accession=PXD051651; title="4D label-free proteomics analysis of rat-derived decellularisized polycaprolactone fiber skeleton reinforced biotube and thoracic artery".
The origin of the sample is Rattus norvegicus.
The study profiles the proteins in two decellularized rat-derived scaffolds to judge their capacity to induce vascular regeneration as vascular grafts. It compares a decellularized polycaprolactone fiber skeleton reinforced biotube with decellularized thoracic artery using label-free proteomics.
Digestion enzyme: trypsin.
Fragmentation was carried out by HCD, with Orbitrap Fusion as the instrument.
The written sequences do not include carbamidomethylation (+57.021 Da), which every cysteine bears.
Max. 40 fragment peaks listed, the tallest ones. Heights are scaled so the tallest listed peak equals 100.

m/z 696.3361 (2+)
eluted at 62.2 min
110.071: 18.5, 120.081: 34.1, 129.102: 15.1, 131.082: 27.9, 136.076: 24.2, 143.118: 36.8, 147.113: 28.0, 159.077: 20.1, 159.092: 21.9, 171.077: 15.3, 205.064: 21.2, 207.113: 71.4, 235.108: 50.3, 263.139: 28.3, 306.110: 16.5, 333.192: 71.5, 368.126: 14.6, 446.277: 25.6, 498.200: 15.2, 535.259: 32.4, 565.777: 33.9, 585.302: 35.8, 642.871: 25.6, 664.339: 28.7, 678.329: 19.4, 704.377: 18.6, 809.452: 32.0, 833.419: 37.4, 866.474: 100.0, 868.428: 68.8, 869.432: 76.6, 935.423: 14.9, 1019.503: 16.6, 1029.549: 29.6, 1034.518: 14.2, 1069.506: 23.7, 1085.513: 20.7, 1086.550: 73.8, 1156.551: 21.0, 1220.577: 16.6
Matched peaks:
y1	147.113
y2	333.192
y3	446.277
y6	809.452
y7	866.474
y8	1029.549
y9	1086.550
b2	159.077
b3	306.110
y1-H2O	129.102
a2	131.082
parent-CH4SO(2+)	664.339
internal M[Oxidation]GY	368.126
immonium Y	136.076
immonium W	159.092
Peptide candidates:
  SAM[Oxidation]GYGSYIIWK [99%]
Modifications: oxidation on M3 | Precursor error: -1.1 ppm | Intensity explained: 41% | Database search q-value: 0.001 | Source protein: Translocator protein (Tspo, P16257) | Species: Rattus norvegicus | Specificity: one end was not made by the enzyme